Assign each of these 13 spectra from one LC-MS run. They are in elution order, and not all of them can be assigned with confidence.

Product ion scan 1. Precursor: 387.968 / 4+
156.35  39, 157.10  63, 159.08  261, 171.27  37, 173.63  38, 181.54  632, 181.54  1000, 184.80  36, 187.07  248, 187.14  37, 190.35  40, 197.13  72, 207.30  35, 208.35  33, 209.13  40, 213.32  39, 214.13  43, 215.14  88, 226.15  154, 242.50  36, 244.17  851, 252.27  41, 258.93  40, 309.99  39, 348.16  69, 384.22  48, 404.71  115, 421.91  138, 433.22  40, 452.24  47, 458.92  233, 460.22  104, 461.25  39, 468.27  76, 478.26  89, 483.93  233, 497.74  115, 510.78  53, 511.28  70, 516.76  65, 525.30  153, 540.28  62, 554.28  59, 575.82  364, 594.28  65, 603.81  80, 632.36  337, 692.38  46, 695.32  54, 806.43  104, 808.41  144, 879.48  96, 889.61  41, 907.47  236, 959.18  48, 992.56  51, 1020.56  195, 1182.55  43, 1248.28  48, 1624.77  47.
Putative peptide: VGELTNGRHEIVPK (firm)
Molecular formula: C67H113N21O21
From protein: Proteasome subunit alpha type-3 (PSMA3, P25788)
Residues whose order the peaks leave open: G7-I11, P13-K14
Fragment annotation: y2+ = 244.17 | y10++ = 575.82 | y11++ = 632.36 | y13+++ = 483.93 | y2-H2O+ = 226.15 | y9++ = 525.30 | y11+++ = 421.91 | b11++ = 603.81 | y8++ = 468.27 | b2+ = 157.10 | y10+++ = 384.22

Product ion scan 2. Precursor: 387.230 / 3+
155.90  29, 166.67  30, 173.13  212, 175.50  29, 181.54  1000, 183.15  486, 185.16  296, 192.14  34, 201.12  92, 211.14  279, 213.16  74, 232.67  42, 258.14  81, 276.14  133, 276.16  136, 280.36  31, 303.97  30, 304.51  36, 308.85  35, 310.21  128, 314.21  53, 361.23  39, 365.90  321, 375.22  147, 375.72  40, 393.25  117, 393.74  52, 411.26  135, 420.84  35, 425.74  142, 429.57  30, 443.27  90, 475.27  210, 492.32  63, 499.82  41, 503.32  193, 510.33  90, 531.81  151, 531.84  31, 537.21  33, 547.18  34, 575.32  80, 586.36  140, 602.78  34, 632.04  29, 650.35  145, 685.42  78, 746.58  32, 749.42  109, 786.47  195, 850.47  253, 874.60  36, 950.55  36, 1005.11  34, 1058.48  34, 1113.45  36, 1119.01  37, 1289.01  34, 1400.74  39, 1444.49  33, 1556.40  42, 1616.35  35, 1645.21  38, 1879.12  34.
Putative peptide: PLVTVM[+15.9949]KVEK (firm)
Molecular formula: C52H94N12O15S
From protein: 26S proteasome regulatory subunit 4 (PSMC1, P62191)
Residues whose order the peaks leave open: E9-K10
Fragment annotation: a2+ = 183.15 | parent-CH4SO+++ = 365.90 | int(LV-CO) = 185.16 | b2+ = 211.14 | y7+ = 850.47 | int(VT-CO) = 173.13 | y8++ = 475.27 | y7-CH4SO+ = 786.47 | y4+ = 503.32 | y9++ = 531.81 | y3+ = 375.22 | y5+ = 650.35 | y7++ = 425.74 | y5-CH4SO+ = 586.36 | y2+ = 276.16 | b4+ = 411.26 | int(M[+15.9949]K) = 276.14 | b3+ = 310.21 | b4-H2O+ = 393.25 | y6+ = 749.42 | int(VT) = 201.12 | y8-CH4SO++ = 443.27 | b5+ = 510.33 | y2-H2O+ = 258.14 | y6-CH4SO+ = 685.42 | int(LV) = 213.16 | b5-H2O+ = 492.32 | int(LVT) = 314.21 | y7-CH4SO++ = 393.74 | y9-CH4SO++ = 499.82

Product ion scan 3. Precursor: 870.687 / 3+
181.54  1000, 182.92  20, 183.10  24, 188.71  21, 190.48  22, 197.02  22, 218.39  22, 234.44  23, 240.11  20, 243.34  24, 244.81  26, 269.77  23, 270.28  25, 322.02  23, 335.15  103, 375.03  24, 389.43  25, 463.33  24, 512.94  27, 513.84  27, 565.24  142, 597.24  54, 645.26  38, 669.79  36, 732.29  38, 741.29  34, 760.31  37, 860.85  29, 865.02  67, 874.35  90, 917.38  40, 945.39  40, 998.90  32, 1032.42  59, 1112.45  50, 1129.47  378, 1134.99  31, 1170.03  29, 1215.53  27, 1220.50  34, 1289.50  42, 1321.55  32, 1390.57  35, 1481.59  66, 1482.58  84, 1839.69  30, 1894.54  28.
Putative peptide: YDDM[+15.9949]GPHIFQTC[+57.0215]PSANYFDC[+57.0215]R (good)
Molecular formula: C112H156N30O37S3
From protein: Proteasome subunit alpha type-1 (PSMA1, P25786)
Residues whose order the peaks leave open: Y1-Q10, S14-A15, F18-D19, C20-R21
Fragment annotation: y9+ = 1129.47 | y9++ = 565.24 | y2+ = 335.15 | y6+ = 874.35 | b12+ isotope = 1482.58 | parent-NH3+++ = 865.02 | b12+ = 1481.59 | y8+ = 1032.42 | y4+ = 597.24 | y9-NH3+ = 1112.45 | y10+ = 1289.50 | y10++ = 645.26 | b12-H2O++ = 732.29 | y5+ = 760.31 | b12++ = 741.29 | b10+ = 1220.50 | b17-NH3++ = 998.90 | b11+ = 1321.55

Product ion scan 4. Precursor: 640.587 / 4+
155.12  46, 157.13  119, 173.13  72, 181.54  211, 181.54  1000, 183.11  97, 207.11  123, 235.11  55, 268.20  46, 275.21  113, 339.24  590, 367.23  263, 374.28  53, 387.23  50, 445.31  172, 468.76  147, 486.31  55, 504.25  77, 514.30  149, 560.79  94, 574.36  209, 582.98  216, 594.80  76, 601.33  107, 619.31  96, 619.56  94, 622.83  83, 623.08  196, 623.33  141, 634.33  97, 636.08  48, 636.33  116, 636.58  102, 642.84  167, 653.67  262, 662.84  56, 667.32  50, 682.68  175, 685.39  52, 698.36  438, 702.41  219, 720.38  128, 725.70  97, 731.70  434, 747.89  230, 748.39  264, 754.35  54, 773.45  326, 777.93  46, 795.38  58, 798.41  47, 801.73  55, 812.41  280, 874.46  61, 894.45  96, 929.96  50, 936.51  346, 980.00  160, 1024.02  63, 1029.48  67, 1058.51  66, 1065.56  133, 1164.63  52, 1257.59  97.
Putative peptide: AIT[-18.0106]VFSPDGHLFQVEYAQEAVKK (fair); else AITVFS[-18.0106]PDGHLFQVEYAQEAVKK (speculative)
The fragments leave the site open.
Fragment annotation, taking the likeliest candidate: a4+ = 339.24 | b13++ = 698.36 | y19+++ = 731.70 | y8+ = 936.51 | y7+ = 773.45 | b15++ = 812.41 | b14++ isotope = 748.39 | b4+ = 367.23 | y17+++ = 653.67 | b14++ = 747.89 | y6+ = 702.41 | y15+++ = 582.98 | y5+ = 574.36 | y22++++ isotope = 623.08 | y18+++ = 682.68 | y4+ = 445.31 | y17++ = 980.00 | b5+ = 514.30 | y8++ = 468.76 | y22++++ 2nd isotope = 623.33 | y9+ = 1065.56 | y12++ = 720.38 | int(FS-CO) = 207.11 | a2+ = 157.13 | parent-NH3++++ = 636.33 | y2+ = 275.21 | b6+ = 601.33 | parent-NH3++++ isotope = 636.58 | int(T[-18.0106]V) = 183.11 | b12++ = 634.33 | b11++ = 560.79 | y22++++ = 622.83 | b10++ = 504.25 | int(FS) = 235.11 | a5+ = 486.31 | y3+ = 374.28 | y10+ = 1164.63 | y6-NH3+ = 685.39 | y7++ = 387.23 | int(PDGHLF) = 667.32 | parent-H2O++++ = 636.08 | int(T[-18.0106]V-CO) = 155.12

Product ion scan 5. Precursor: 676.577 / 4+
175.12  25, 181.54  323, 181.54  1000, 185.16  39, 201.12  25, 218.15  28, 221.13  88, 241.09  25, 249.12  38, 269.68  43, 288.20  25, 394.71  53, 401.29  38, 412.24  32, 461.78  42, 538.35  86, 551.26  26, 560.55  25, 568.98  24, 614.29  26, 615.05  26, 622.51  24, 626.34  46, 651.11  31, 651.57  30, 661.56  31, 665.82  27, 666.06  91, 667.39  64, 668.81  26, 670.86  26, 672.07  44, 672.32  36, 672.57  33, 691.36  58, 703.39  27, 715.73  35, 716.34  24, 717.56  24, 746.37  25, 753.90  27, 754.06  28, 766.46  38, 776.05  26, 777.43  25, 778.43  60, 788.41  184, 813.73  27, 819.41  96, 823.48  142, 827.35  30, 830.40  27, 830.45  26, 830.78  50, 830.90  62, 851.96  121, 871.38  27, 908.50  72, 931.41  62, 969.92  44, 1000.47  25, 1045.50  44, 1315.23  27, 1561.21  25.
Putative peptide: TFEHVTSEIGAEEAEEVGVEHLLR with a sodium ion in place of a proton (+21.982 Da); the site is not settled (good)
From protein: 26S proteasome non-ATPase regulatory subunit 7 (PSMD7, P51665)
Fragment annotation: y7+ = 823.48 | a2+ = 221.13 | y4+ = 538.35 | y5+ = 667.39 | b8+ = 931.41 | y11++ = 626.34 | parent-H2O++++ = 672.07 | y19++ = 1045.50 | y4++ = 269.68 | y8++ = 461.78 | y6+ = 766.46 | b2+ = 249.12 | y3+ = 401.29 | parent-NH3++++ = 672.32 | y7++ = 412.24 | y15++ = 830.40 | y21+++ = 776.05 | b5+ = 614.29 | b10++ = 551.26 | y1+ = 175.12 | y2+ = 288.20

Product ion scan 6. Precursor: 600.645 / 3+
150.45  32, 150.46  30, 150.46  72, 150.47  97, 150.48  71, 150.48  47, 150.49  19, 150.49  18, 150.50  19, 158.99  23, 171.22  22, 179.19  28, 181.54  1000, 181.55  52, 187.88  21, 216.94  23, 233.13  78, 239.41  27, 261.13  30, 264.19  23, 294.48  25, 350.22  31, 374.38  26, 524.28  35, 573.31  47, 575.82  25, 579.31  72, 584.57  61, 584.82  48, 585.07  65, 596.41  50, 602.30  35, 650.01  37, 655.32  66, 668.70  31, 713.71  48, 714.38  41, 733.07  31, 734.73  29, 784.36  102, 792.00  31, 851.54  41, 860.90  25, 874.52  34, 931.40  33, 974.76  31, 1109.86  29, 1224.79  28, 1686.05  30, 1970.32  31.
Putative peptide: KIQLLC[+57.0215]LM[+15.9949]EMTFTR (good)
Molecular formula: C78H134N20O22S3
From protein: 26S proteasome non-ATPase regulatory subunit 13 (PSMD13, Q9UNM6)
Residues whose order the peaks leave open: K1-L5, C6-L7, T11-R14
Fragment annotation: y6+ = 784.36 | parent-CH4SO+++ = 579.31 | y5+ = 655.32 | b5+ = 596.41 | b9++ = 573.31 | y4+ = 524.28 | y7+ = 931.40

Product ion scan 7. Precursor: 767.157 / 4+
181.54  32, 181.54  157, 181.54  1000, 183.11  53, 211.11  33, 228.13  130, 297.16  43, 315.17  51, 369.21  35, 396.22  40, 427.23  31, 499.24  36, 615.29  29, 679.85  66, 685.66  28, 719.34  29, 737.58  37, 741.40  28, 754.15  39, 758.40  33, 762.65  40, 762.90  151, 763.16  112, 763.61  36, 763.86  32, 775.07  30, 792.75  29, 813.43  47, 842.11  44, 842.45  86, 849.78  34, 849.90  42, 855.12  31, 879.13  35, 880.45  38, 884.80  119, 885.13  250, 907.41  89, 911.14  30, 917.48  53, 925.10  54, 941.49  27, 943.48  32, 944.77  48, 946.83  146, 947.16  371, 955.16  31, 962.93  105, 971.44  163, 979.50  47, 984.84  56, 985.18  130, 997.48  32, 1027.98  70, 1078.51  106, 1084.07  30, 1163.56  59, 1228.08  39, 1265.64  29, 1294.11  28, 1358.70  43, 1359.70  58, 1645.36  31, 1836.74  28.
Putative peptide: LNSVQSSERPLFLVHPIEGSTTVFHSLA (good)
Molecular formula: C138H217N37O42
From protein: Fatty acid synthase (FASN, P49327)
Residues whose order the peaks leave open: S6-F12, L13-F24, H25-S26, L27-A28
Fragment annotation: y26+++ isotope = 947.16 | y24+++ isotope = 885.13 | parent-NH3++++ = 762.90 | y26+++ = 946.83 | b2+ = 228.13 | y27+++ isotope = 985.18 | y24+++ = 884.80 | parent-NH3++++ isotope = 763.16 | y23+++ isotope = 842.45 | b12++ = 679.85 | b12+ isotope = 1359.70 | y27+++ = 984.84 | b3+ = 315.17 | y23+++ = 842.11 | b3-H2O+ = 297.16 | b12+ = 1358.70 | parent-H2O++++ = 762.65 | b4-H2O+ = 396.22 | b2-NH3+ = 211.11 | y4+ = 427.23 | b26+++ = 955.16

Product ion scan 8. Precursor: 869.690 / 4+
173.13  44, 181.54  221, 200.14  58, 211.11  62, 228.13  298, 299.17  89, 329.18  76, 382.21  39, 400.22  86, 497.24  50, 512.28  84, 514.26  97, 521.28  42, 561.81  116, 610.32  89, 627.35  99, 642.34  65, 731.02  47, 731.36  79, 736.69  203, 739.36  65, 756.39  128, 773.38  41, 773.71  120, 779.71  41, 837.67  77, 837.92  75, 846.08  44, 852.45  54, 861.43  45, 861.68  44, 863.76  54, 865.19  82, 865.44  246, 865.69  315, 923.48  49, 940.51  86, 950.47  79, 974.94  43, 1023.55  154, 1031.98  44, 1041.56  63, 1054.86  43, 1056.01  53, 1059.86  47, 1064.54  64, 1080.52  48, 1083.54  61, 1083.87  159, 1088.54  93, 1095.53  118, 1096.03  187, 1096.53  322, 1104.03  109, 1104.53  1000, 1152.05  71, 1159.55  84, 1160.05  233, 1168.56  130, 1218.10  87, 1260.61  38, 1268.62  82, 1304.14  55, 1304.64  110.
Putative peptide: LNATNIELATVQP[+15.9949]GQNFHM[+15.9949]FTKEELEEVIK (speculative); else LNATNIELATVQPGQNFH[+15.9949]M[+15.9949]FTKEELEEVIK (speculative)
The fragments leave the site open.
Fragment annotation, taking the likeliest candidate: y18++ = 1104.53 | y18-NH3++ isotope = 1096.53 | parent-NH3++++ isotope = 865.69 | b2+ = 228.13 | parent-NH3++++ = 865.44 | y19-NH3++ = 1160.05 | y18+++ = 736.69 | y18-NH3++ = 1096.03 | y28+++ isotope = 1083.87 | b10-H2O+ = 1023.55 | y19++ = 1168.56 | b7+ = 756.39 | y18-H2O++ = 1095.53 | y22++ isotope = 1304.64 | b6+ = 627.35 | b5+ = 514.26 | b3+ = 299.17 | b6-NH3+ = 610.32 | y20++ = 1218.10 | b4+ = 400.22 | b9+ = 940.51 | y19-H2O++ = 1159.55 | parent-H2O++++ = 865.19 | y21++ = 1268.62 | y24+++ = 950.47 | int(TNI) = 329.18 | b7-NH3+ = 739.36 | b10+ = 1041.56 | b2-NH3+ = 211.11 | y28+++ = 1083.54 | a2+ = 200.14 | y22++ = 1304.14 | b8-NH3+ = 852.45 | b5-NH3+ = 497.24 | b9-NH3+ = 923.48 | y27+++ = 1059.86 | y21+++ = 846.08 | b4-H2O+ = 382.21

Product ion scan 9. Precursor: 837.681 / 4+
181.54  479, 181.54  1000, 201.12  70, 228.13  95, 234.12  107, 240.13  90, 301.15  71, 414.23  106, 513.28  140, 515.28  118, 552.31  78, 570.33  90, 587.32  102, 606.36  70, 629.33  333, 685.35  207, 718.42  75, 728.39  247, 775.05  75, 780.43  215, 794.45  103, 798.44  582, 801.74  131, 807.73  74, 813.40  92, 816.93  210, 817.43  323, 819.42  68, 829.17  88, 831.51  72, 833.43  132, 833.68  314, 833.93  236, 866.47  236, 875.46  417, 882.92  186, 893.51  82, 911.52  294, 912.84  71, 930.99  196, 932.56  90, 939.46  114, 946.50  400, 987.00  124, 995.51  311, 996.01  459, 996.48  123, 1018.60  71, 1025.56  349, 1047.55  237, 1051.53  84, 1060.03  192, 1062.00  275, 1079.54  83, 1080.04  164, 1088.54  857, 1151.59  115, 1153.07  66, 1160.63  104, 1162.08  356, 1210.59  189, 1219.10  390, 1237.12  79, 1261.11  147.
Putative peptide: EKVNVDIINFGEEEVNTEKLTAFVNTLN[-17.0265]GK (fair)
Fragment annotation: y20++ = 1088.54 | b7+ = 798.44 | y18++ isotope = 996.01 | y8+ = 875.46 | y9+ = 946.50 | y22++ = 1219.10 | y21++ = 1162.08 | b9+ = 1025.56 | y6+ = 629.33 | y15++ isotope = 817.43 | parent-NH3++++ isotope = 833.68 | y18++ = 995.51 | b8+ = 911.52 | y7+ = 728.39 | y10+ = 1047.55 | parent-NH3++++ 2nd isotope = 833.93 | y16++ = 866.47 | b7-H2O+ = 780.43 | y15++ = 816.93 | b6+ = 685.35 | y17++ = 930.99 | y19++ = 1060.03 | y22-NH3++ = 1210.59 | y20-NH3++ = 1080.04 | b9++ = 513.28 | parent-NH3++++ = 833.43 | y18-NH3++ = 987.00 | y5+ = 515.28 | y4+ = 414.23 | y11+ = 1160.63 | int(IN) = 228.13 | b2-H2O+ = 240.13 | b5+ = 570.33 | y19-NH3++ = 1051.53 | y20-H2O++ = 1079.54 | b8-H2O+ = 893.51 | b22++ = 1237.12 | b5-H2O+ = 552.31 | y21+++ = 775.05 | y3+ = 301.15 | y21-H2O++ = 1153.07

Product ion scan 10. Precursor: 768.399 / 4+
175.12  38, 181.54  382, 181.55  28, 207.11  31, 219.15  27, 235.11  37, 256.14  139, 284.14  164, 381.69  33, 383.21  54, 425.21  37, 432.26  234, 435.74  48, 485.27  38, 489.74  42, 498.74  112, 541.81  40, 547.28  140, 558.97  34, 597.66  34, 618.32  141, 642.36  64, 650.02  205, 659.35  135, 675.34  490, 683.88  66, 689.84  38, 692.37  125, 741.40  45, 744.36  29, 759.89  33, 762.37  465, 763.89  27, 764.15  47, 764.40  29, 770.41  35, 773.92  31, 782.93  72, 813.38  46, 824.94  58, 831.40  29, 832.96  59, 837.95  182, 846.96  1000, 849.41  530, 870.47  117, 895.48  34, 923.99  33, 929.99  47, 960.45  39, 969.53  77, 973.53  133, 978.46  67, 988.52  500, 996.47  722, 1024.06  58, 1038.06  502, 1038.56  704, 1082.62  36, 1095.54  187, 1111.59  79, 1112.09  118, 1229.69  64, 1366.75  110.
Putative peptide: TRDLGVLDVIFHPTQPWVFSSGADGTVR (firm)
Molecular formula: C139H212N38O41
From protein: Ribosome biogenesis protein BOP1 (BOP1, Q14137)
Residues whose order the peaks leave open: T1-V6, L7-D8, P13-T14, G25-V27
Fragment annotation: b15++ = 846.96 | y10+ = 996.47 | b18++ isotope = 1038.56 | y9+ = 849.41 | b18++ = 1038.06 | b17++ = 988.52 | y7+ = 675.34 | y8+ = 762.37 | y4+ = 432.26 | y11+ = 1095.54 | b15-H2O++ = 837.95 | int(PW) = 284.14 | y6+ = 618.32 | y5+ = 547.28 | int(PW-CO) = 256.14 | b17+++ = 659.35 | b18+++ = 692.37 | b19++ isotope = 1112.09 | b8+ = 870.47 | y10++ = 498.74 | b12+ = 1366.75 | b19++ = 1111.59 | b9+ = 969.53 | b14++ = 782.93 | y10-H2O+ = 978.46 | b12++ = 683.88 | b6+ = 642.36 | b11+ = 1229.69 | int(PWV) = 383.21 | b8++ = 435.74 | parent-NH3++++ = 764.15 | b19+++ = 741.40 | y10-H2O++ = 489.74 | b10++ = 541.81 | b9++ = 485.27 | y1+ = 175.12 | y13++ = 689.84 | int(FS) = 235.11 | y9++ = 425.21 | b10+ = 1082.62 | b20+++ = 770.41 | b16++ = 895.48 | y8++ = 381.69 | b14-H2O++ = 773.92 | int(FS-CO) = 207.11 | parent-NH3++++ isotope = 764.40 | y8-H2O+ = 744.36 | y9-H2O+ = 831.40 | parent-H2O++++ = 763.89

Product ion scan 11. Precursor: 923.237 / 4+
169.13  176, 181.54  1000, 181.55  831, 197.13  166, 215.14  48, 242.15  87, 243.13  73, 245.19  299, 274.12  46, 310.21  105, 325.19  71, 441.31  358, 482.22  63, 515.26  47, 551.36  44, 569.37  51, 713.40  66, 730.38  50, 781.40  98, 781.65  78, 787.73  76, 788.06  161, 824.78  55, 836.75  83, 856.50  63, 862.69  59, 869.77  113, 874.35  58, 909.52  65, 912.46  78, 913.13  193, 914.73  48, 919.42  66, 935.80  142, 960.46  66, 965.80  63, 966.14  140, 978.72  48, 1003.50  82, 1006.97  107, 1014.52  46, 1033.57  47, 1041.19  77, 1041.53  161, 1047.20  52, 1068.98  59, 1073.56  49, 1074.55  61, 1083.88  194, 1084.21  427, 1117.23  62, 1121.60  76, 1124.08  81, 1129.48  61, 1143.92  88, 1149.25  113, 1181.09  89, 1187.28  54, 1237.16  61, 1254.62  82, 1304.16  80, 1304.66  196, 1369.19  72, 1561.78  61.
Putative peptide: KPSWLTPVPDSHKLTDQDVTDFVQC[+57.0215]IIQPVLL (good)
Molecular formula: C168H265N41O50S
From protein: Proteasome activator complex subunit 4 (PSME4, Q14997)
Residues whose order the peaks leave open: K1-T6, P7-V8, P9-D10, S11-D21, P29-V30
Fragment annotation: b28+++ isotope = 1084.21 | y4+ = 441.31 | y2+ = 245.19 | b23++ isotope = 1304.66 | b28+++ = 1083.88 | b21+++ isotope = 788.06 | b27+++ isotope = 1041.53 | b25+++ isotope = 966.14 | b23+++ = 869.77 | b30+++ = 1149.25 | int(PVL) = 310.21 | b21++ = 1181.09 | b22+++ = 836.75 | b26+++ = 1003.50 | b22++ = 1254.62 | b23++ = 1304.16 | b24+++ = 912.46 | b27+++ = 1041.19 | b10+ = 1121.60 | b21+++ = 787.73 | int(QPV) = 325.19 | b6+ = 713.40 | b8+ = 909.52 | b25+++ = 965.80 | y5+ = 569.37 | int(QC[+57.0215]II) = 515.26 | b18-H2O++ = 1014.52

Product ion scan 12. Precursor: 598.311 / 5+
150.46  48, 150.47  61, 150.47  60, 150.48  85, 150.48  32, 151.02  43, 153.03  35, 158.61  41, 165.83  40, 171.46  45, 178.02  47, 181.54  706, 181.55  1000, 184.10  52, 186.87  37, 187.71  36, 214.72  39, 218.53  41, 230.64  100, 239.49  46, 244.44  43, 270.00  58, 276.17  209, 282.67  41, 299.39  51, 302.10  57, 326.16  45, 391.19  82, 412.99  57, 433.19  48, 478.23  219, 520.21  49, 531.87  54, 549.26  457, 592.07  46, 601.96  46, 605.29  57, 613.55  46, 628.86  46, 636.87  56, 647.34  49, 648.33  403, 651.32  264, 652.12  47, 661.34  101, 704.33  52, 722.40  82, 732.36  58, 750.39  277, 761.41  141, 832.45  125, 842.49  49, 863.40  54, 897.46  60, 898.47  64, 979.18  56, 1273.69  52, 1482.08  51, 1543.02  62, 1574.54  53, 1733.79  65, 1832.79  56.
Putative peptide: RFSPYVFNGGTILAIAGEDFAIVASDTR (good)
Molecular formula: C136H207N35O41
From protein: Proteasome subunit beta type-1 (PSMB1, P20618)
Residues whose order the peaks leave open: R1-Y5, N8-F20, T27-R28
Fragment annotation: y5+ = 549.26 | y6+ = 648.33 | b6+ = 750.39 | b5+ = 651.32 | y4+ = 478.23 | y2+ = 276.17 | y7+ = 761.41 | y8+ = 832.45 | b12-H2O++ = 661.34 | a6+ = 722.40 | y3+ = 391.19 | b7+ isotope = 898.47 | b7+ = 897.46 | b11-NH3++ = 605.29 | int(GED) = 302.10 | b5++ = 326.16

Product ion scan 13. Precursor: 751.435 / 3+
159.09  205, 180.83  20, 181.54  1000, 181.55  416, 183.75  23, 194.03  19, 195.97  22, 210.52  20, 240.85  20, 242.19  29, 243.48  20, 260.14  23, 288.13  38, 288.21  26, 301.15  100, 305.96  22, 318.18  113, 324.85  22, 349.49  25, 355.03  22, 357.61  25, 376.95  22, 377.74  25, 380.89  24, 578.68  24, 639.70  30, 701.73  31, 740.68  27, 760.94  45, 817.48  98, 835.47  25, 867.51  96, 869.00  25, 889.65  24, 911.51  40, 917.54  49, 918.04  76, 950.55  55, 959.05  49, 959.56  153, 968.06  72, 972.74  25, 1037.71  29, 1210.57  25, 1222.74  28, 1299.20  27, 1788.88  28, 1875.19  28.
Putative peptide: LKPEIKDVIEQLNLVTTWL (good)
Molecular formula: C105H174N24O30
From protein: Proteasome activator complex subunit 1 (PSME1, Q06323)
Residues whose order the peaks leave open: L1-K2, P3-Q11, L12-N13, V15-T16, W18-L19
Fragment annotation: imm(W) = 159.09 | y8+ = 959.56 | y2+ = 318.18 | b14++ = 817.48 | b16++ isotope = 918.04 | b17++ = 968.06 | b17-H2O++ = 959.05 | b16++ = 917.54 | b13++ = 760.94 | b2+ = 242.19

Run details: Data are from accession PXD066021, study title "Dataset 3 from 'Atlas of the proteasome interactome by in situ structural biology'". The sample was obtained from Homo sapiens. Proteasomes in HCT116 cells with a biotin-tagged RPN11 subunit were crosslinked in situ with SDA and UV light. Crosslinked proteasomes were pulled down and analysed by crosslinking mass spectrometry to map interactions. Crosslinked peptides were enriched by size-exclusion and strong cation exchange fractionation. SDA in situ photo-crosslinking, streptavidin pulldown of RPN11-tagged proteasomes, TEV elution, digestion, peptide SEC then SCX fractionation, Orbitrap Eclipse with FAIMS and BoxCar acquisition. Conditions of this sample: strain: HCT116; material: cells; genotype: RPN11 biotin-TEV tagged knock-in; treatment: in situ SDA UV crosslinking. Cleavage enzyme: trypsin. Mass spectrometer: Orbitrap Eclipse.